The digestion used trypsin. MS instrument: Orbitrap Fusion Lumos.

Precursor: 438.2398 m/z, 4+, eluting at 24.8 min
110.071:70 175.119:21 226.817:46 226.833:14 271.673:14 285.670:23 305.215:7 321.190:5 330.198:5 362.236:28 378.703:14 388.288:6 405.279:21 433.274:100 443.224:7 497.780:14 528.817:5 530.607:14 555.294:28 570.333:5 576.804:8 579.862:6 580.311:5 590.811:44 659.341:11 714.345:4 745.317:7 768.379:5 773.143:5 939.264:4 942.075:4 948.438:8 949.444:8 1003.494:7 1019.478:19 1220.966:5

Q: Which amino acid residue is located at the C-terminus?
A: Arginine, symbol R.

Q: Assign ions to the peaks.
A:
110.07 → immonium H
175.12 → y1
285.67 → b3++
305.22 → cleaved tag
321.19 → b4++
362.24 → b1
378.70 → b5++
405.28 → a2
433.27 → b2
443.22 → b6++
497.78 → y5++
555.29 → y6++
570.33 → b3
590.81 → y7++
659.34 → y8++

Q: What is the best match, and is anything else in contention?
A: [+304.2071]-GAHADEQ[+0.9840]K[+304.2071]ER (highly likely)

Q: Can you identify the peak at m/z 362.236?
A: Peak at m/z 362.236, assigned b1: the first residue (G), charge 1+.

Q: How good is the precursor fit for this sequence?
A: The error is -0.1 ppm, given a calculated m/z of 438.2398.

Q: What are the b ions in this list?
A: b1, b2, b3, b4, b5 and b6.